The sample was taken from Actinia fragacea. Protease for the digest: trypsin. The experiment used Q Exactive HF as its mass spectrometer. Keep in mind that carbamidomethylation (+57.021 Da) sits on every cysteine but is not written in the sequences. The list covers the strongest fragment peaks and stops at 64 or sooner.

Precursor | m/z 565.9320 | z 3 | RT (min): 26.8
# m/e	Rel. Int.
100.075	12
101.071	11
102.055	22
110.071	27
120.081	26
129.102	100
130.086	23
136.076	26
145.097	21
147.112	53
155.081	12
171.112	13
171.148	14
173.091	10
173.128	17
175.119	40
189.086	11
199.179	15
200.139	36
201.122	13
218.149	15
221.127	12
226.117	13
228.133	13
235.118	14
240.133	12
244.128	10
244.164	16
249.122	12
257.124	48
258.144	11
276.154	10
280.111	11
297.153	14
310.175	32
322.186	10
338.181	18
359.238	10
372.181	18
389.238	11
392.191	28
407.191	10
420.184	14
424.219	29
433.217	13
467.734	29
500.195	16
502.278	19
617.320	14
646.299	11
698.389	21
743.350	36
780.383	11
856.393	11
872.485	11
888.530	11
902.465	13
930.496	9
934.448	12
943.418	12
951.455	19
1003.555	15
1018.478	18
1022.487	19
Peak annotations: imm. E (102.055) | imm. Y (136.076) | a2 (145.097) | b2-H2O (155.081) | b2 (173.091) | y1 (175.119) | y3 (359.238) | y5 (617.320) | y6 (780.383) | y8 (951.455) | y9 (1022.487)
Suggested sequence: ATEEDKAGNYEEALR
Confidence in the match: 99%
Modifications: none
Elemental formula: C70H110N20O29
Error: -0.3 ppm
Matched intensity: 17%
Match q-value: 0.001
Protein: vesicle-fusing ATPase (LOC116298552, A0A6P8I6G7)
Measured neutral mass: 1694.774 Da
Stretches of unproven order: A1-T2, E3-K6, G8-N9, A13-L14